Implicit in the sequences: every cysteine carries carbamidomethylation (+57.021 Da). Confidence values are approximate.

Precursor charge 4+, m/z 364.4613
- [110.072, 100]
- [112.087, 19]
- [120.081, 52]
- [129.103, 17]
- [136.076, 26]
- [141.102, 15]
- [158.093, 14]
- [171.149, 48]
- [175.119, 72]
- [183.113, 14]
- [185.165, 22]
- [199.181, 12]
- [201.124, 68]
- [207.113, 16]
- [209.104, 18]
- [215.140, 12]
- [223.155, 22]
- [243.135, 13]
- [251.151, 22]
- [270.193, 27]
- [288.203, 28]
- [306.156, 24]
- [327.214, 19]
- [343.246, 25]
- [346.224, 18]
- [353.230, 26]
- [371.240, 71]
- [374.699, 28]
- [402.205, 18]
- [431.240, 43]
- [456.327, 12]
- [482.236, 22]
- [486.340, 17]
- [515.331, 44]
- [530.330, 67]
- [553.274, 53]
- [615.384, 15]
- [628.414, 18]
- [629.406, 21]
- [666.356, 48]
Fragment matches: 110.072 immonium H, 112.087 immonium R-17, 136.076 immonium Y, 158.093 y1-17, 175.119 y1, 209.104 internal AH, 215.140 internal LT, 223.155 internal HL-28, 251.151 internal HL, 270.193 b2, 306.156 internal PAH, 343.246 a3, 353.230 b3-18, 371.240 b3, 482.236 y4, 553.274 y5, 666.356 y6
Candidate: RLTIPAHLAYGSR (0.99)
Mods: none
Matched intensity: 49%
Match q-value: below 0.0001
Protein match: FK506-binding protein 4 (fkr-4, Q7SCN0)
Residues: 434-446
Species: Neurospora crassa
Observed mass: 1453.816 Da
Order not shown by the fragments: R1-L2, I4-H7, Y10-S12

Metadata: organism=Neurospora crassa. Sample conditions: strain: FGSC 2489; genotype: wild type; medium: Vogel's salts, pre-grown on 2% sucrose; treatment: D-galacturonic acid + L-rhamnose; dose: 1 mM each; time: 2 minute. Digestion protease: trypsin. The instrument was Q Exactive.